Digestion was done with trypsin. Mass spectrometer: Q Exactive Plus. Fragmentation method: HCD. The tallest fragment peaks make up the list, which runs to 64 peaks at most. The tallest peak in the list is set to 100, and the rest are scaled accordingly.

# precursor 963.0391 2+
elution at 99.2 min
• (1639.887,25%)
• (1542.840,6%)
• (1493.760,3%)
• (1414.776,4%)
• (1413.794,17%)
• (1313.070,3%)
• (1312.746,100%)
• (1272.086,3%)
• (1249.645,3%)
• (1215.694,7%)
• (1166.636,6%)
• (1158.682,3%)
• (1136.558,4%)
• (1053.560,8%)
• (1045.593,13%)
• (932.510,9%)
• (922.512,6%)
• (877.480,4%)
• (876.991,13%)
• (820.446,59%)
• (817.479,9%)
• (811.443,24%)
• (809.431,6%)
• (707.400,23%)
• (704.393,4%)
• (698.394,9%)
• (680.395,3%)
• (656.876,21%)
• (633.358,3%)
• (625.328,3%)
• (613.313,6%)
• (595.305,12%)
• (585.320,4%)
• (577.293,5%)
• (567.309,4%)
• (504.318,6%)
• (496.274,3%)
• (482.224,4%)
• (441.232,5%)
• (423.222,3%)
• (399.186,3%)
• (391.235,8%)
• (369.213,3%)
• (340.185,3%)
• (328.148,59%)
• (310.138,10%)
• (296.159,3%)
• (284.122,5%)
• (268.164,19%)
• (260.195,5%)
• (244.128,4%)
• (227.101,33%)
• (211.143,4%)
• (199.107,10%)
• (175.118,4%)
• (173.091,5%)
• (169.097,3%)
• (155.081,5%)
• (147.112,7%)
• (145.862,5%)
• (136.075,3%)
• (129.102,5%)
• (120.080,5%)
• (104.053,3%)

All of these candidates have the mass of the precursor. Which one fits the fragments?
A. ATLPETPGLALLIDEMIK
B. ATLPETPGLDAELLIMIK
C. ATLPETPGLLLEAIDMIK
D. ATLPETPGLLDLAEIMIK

ATLPETPGLLDLAEIMIK, listed as D.

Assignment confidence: 99%
Peak labels: immonium M at 104.053 | y1-H2O at 129.102 | y1 at 147.112 | b2-H2O at 155.081 | b2 at 173.091 | int TP at 199.107 | int LP at 211.143 | int PE at 227.101 | y2 at 260.195 | b3-H2O at 268.164 | int PET-H2O at 310.138 | int PET at 328.148 | int LPE at 340.185 | int TPGL at 369.213 | y3 at 391.235 | int TLPE at 441.232 | int PETPG at 482.224 | int PGLLD at 496.274 | y4 at 504.318 | a6 at 585.320 | b6-H2O at 595.305 | b6 at 613.313 | y5 at 633.358 | y12++ at 656.876 | y13-H2O++ at 698.394 | y6 at 704.393 | y13++ at 707.400 | y15-H2O++ at 811.443 | y7 at 817.479 | y15++ at 820.446 | y16++ at 876.991 | y8 at 932.510 | y9 at 1045.593 | y10 at 1158.682 | y11 at 1215.694 | y12 at 1312.746 | y13 at 1413.794 | y14 at 1542.840 | y15 at 1639.887